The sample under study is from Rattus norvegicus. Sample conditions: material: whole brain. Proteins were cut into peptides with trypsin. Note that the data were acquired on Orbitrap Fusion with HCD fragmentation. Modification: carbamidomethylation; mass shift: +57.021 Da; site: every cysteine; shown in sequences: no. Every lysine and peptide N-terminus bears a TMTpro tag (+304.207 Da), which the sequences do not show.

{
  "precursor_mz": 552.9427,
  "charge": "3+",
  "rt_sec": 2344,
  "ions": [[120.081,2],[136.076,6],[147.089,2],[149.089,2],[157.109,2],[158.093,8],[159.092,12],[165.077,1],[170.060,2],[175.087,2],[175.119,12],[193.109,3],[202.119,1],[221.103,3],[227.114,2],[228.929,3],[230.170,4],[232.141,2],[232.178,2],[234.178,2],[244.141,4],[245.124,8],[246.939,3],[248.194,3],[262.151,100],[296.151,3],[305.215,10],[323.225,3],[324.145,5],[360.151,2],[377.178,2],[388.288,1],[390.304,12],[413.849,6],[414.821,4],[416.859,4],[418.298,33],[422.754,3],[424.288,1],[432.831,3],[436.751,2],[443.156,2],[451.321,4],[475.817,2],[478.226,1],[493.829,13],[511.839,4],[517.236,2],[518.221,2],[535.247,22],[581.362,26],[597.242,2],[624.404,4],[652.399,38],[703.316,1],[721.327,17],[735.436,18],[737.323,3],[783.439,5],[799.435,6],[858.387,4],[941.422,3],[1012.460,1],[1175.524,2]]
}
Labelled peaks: y2 at 262.151; b3 at 652.399; b1 at 418.298; b2 at 581.362; y5 at 535.247; b4-64 at 735.436; y6 at 721.327; a1 at 390.304; y1 at 175.119; Imm-W at 159.092; intact tag at 305.215; y2-17 at 245.124; y1-17 at 158.093; Imm-Y at 136.076; b4 at 799.435; int. HW at 324.145; a3 at 624.404; y2-18 at 244.141; y7 at 858.387; int. HW-28 at 296.151; y8-64 at 941.422; y10-64 at 1175.524; y5-17 at 518.221; y3-17 at 360.151; y3 at 377.178; y5-18 at 517.236; y1-18 at 157.109; y4 at 478.226; y9-64 at 1012.460; y6-18 at 703.316
Possible identities:
* IYAM[+15.9949]HWGTDSR: high, 99%
Chemical formula: C67[13C]7H110N18[15N]2O21S
Calculated mass: 1655.8051 Da
Explained intensity: 79%
Backbone bonds with an ion: 10 of 10
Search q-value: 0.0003
Order not fixed by the main ion series: none